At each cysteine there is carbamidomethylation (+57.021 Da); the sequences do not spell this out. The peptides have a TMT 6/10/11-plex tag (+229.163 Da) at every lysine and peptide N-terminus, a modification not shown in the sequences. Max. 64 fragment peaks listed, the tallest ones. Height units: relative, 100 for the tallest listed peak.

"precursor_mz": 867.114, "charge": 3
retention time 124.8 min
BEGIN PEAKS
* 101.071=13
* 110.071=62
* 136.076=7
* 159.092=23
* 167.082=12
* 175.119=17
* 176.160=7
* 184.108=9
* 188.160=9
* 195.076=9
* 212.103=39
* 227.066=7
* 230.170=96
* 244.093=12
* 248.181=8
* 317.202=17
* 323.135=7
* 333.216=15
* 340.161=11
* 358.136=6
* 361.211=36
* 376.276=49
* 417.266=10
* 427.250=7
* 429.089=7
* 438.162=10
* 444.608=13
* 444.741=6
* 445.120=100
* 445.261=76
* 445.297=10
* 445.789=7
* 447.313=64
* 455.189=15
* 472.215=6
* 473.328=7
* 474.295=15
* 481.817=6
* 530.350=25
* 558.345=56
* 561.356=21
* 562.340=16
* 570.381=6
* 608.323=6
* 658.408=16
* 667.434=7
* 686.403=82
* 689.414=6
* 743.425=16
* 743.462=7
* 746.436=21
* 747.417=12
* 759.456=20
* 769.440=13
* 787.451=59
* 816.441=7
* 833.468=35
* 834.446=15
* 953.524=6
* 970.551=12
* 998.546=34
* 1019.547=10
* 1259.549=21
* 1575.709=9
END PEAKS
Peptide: SQIQTPNPNQDQWSGQNAK 99%
Mods: only the fixed ones
Monoisotopic mass: 2598.3192 Da
Annotation: 101.071 is immonium Q | 159.092 is immonium W | 184.108 is internal PN-28 | 212.103 is internal PN | 230.170 is tag ion | 244.093 is internal QD | 317.202 is b1 | 340.161 is internal PNQ | 358.136 is internal NQD | 376.276 is y1 | 417.266 is a2 | 427.250 is b2-18 | 445.261 is b2 | 447.313 is y2 | 455.189 is internal PNQD | 530.350 is a3 | 558.345 is b3 | 561.356 is y3 | 658.408 is a4 | 686.403 is b4 | 689.414 is y4 | 746.436 is y5 | 759.456 is a5 | 769.440 is b5-18 | 787.451 is b5 | 816.441 is y6-17 | 833.468 is y6 | 970.551 is a7 | 998.546 is b7 | 1019.547 is y7

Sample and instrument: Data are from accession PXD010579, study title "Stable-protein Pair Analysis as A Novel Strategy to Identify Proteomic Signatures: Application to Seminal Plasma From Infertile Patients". Sample species: Homo sapiens. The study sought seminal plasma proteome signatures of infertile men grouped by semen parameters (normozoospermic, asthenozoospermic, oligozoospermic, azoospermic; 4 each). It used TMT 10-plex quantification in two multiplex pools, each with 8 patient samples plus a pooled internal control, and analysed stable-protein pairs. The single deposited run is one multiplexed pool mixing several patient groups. Sample details: material: seminal plasma. Digested with trypsin. The fragmentation method was HCD, and the measurements were made on LTQ Orbitrap Velos.